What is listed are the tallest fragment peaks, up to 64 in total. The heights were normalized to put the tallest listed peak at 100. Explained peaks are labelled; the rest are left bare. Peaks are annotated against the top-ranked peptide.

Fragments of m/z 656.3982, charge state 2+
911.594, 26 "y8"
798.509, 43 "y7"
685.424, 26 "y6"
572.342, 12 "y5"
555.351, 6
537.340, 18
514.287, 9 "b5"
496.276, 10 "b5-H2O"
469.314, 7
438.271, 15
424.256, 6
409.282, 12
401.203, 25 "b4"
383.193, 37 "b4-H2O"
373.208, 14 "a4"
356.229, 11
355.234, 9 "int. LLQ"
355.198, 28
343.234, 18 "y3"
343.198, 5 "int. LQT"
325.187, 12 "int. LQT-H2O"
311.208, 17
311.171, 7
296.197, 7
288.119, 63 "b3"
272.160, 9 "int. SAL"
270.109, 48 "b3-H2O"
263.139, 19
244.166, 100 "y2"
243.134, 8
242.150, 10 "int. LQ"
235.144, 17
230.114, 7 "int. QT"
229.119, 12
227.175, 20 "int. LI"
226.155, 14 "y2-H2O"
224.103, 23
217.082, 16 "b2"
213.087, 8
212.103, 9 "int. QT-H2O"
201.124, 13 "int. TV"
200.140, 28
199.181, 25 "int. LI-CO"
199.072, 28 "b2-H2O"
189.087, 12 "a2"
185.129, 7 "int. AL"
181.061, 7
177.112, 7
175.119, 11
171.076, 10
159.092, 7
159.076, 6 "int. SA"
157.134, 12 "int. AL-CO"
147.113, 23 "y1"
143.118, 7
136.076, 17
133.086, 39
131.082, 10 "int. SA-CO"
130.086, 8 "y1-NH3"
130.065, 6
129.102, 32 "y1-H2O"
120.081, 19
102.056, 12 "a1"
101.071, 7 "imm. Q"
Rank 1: ESALILLQTVPK
P(correct): 99%
Close rivals: none
PTMs: none; Calculated mass: 1310.7810 Da; Error: +0.7 ppm; Cleavages seen: 9 of 11; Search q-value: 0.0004; Protein: Proton-coupled zinc antiporter SLC30A1 (Slc30a1, Q60738); Protein positions: 333-344; Observed mass: 1310.782 Da

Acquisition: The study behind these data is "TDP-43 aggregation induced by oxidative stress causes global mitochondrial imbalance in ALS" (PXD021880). Species sampled: Mus musculus. The proteins underwent trypsin digestion. Data were collected on Q Exactive HF. Fragments with a clear isotope pattern were recalculated as singly charged ions.